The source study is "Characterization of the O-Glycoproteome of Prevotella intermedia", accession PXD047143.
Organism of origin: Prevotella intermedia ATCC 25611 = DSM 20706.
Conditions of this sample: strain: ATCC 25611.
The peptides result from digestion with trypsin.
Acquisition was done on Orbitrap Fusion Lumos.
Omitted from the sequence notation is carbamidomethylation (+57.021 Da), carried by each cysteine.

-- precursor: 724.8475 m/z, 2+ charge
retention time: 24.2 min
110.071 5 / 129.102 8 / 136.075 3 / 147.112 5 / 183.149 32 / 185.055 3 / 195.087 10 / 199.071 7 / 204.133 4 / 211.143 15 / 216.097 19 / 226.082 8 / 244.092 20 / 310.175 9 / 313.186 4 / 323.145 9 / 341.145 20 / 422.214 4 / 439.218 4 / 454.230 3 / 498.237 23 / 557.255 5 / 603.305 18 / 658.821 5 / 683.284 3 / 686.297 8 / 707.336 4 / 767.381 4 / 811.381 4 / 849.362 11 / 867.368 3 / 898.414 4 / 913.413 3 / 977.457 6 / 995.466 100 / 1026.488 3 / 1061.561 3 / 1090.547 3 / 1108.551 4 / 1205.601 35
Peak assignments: 129.102 [y1-18]; 136.075 [Y immonium]; 147.112 [y1]; 183.149 [internal PI-28]; 211.143 [internal PI]; 216.097 [a2]; 226.082 [b2-18]; 244.092 [b2]; 310.175 [y2]; 313.186 [internal PSK]; 341.145 [b3]; 439.218 [y3]; 454.230 [b4]; 498.237 [y8^2+]; 557.255 [internal PSKED]; 603.305 [y10^2+]; 658.821 [y11-18^2+]; 683.284 [y5]; 686.297 [internal PSKEDE]; 811.381 [y6]; 898.414 [y7]; 977.457 [y8-18]; 995.466 [y8]; 1090.547 [y9-18]; 1108.551 [y9]; 1205.601 [y10]
Peptide matches:
  NEPIPSKEDEYK, 0.99
Modifications: none
Formula: C63H97N15O24
Matched intensity: 84%
Cleavages seen: 9 of 11
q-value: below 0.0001
Measured neutral mass: 1447.680 Da
Residues whose order the peaks leave open: N1-E2, E8-D9